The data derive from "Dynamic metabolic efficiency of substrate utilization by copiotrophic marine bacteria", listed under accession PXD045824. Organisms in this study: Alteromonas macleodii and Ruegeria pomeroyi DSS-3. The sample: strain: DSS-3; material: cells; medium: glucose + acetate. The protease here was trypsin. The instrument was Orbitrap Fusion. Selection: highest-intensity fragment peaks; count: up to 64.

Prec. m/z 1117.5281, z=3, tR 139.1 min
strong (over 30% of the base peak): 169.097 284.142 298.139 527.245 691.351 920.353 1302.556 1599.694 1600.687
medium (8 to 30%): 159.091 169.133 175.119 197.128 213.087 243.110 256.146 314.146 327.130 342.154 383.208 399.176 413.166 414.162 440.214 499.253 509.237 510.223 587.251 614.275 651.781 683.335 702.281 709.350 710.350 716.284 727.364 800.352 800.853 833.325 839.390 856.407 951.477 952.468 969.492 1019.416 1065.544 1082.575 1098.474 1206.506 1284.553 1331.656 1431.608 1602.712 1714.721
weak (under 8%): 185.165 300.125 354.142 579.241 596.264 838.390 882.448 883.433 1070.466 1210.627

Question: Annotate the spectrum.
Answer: immonium W = 159.091, internal-PA = 169.097, internal-PD = 213.087, internal-QN = 243.110, internal-PW-28 = 256.146, internal-PW = 284.142, internal-PAE = 298.139, internal-NGAA = 314.146, internal-PDN = 327.130, y2 = 342.154, internal-PWV = 383.208, y3 = 399.176, internal-DPAE = 413.166, b4 = 414.162, internal-PDNI = 440.214, a5 = 499.253, b5-18 = 509.237, y9^2 = 510.223, b5 = 527.245, y5 = 587.251, b6-18 = 596.264, b6 = 614.275, y11^2 = 651.781, y6 = 702.281, b7-18 = 709.350, b7 = 727.364, y14^2 = 800.352, y14^2+i = 800.853, y7 = 833.325, b8-18 = 838.390, b8-17 = 839.390, b8 = 856.407, y8 = 920.353, b9-18 = 951.477, b9-17 = 952.468, b9 = 969.492, y9 = 1019.416, b10-17 = 1065.544, b10 = 1082.575, b11 = 1210.627, y11-18 = 1284.553, y11 = 1302.556, y12 = 1431.608, y14 = 1599.694, y14+i = 1600.687, y15 = 1714.721

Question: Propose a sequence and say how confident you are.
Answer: SPDNISIELLQNGAALDPAEPWVSMDSTGHW [99%]

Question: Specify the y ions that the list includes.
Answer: y2, y3, y5, y6, y7, y8, y9, y11, y12, y14 and y15.

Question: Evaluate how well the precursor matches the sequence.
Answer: The calculated m/z is 1117.5260, so the error is +1.9 ppm.